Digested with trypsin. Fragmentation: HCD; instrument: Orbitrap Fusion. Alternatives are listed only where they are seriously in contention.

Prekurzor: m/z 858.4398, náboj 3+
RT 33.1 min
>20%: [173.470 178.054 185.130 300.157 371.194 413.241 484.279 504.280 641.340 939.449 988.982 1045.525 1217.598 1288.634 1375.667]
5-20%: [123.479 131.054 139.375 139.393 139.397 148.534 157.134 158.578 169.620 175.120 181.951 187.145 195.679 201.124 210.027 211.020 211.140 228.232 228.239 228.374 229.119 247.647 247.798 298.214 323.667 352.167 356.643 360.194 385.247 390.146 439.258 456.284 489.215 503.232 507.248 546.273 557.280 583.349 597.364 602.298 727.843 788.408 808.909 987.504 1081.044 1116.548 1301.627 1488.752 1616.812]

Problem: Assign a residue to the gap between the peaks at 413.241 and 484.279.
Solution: A difference of 71.038 is observed; it matches alanine (A), residue mass 71.037.

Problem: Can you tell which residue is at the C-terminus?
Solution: Arginine, symbol R.

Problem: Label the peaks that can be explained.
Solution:
175.12,y1
504.28,y4
641.34,y5
788.41,y6
987.50,y8
1116.55,y9
1217.60,y10
1288.63,y11
1375.67,y12
1488.75,y13
1616.81,y15
808.91,y15(2+)
939.45,y17(2+)
988.98,y18(2+)
1045.53,y19(2+)
1081.04,y20(2+)
185.13,b2
300.16,b3
413.24,b4
484.28,b5
597.36,b6
157.13,a2
385.25,a4
456.28,a5
201.12,internal IS
229.12,internal DL
298.21,internal LAI
371.19,internal ADLA
390.15,internal C(cam)TGA

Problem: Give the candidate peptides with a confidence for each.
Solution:
- LADLAIVC(cam)TGAISATEQAFHSIER [confident, 99%]

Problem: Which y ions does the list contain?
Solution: y1, y4, y5, y6, y8, y9, y10, y11, y12, y13, y15, y17, y18, y19 and y20.

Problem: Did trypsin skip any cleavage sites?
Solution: No.

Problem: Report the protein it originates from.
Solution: Putative sorbitol dehydrogenase (gutB, Q1Q2R9, Kuenenia stuttgartiensis), residues 228 to 251.

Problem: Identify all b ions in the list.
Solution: b2, b3, b4, b5 and b6.